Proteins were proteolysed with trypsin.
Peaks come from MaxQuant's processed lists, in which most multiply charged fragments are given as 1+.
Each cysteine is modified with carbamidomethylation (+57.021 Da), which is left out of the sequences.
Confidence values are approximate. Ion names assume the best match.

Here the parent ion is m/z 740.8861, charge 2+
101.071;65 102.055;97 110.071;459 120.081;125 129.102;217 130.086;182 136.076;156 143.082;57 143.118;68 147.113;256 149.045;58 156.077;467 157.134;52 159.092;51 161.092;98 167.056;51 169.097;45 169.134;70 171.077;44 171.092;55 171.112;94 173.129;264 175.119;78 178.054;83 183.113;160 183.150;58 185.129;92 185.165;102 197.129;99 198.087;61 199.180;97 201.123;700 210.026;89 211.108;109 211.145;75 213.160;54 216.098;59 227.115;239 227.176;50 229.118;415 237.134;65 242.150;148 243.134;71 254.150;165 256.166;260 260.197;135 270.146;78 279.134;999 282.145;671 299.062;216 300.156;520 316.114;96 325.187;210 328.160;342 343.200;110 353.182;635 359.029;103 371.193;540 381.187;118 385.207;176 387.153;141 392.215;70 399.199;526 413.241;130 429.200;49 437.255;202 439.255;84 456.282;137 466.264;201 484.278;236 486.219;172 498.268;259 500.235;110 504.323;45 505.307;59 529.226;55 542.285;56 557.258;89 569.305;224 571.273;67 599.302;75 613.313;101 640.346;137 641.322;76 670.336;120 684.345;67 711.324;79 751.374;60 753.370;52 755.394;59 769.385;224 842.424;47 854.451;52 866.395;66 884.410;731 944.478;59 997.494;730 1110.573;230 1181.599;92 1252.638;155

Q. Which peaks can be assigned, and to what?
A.
mz,ion
156.08,y1
227.12,y2
328.16,y3
399.20,y4
498.27,y5
569.31,y6
640.35,y7
769.39,y8
884.41,y9
997.49,y10
1110.57,y11
229.12,b2
300.16,b3
371.19,b4
484.28,b5
381.19,y4-H2O
751.37,y8-H2O
866.40,y9-H2O
211.11,b2-H2O
282.15,b3-H2O
353.18,b4-H2O
466.26,b5-H2O
102.06,a1
201.12,a2
343.20,a4
456.28,a5
143.08,int(AA)
143.12,int(VA-CO)
157.13,int(AL-CO)
171.11,int(VA)
185.13,int(AL)
199.18,int(LI-CO)
227.18,int(LI)
242.15,int(VAA)
256.17,int(AAL)
316.11,int(DEA)
387.15,int(DEAA)
413.24,int(ALID)
429.20,int(IDEA)
110.07,imm(H)

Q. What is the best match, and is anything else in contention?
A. EVAALIDEAAVATAH
Estimated confidence: 99%
Also possible: none close

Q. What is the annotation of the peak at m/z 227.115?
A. It is y2 at m/z 227.115: the last 2 residues (AH), charge 1+.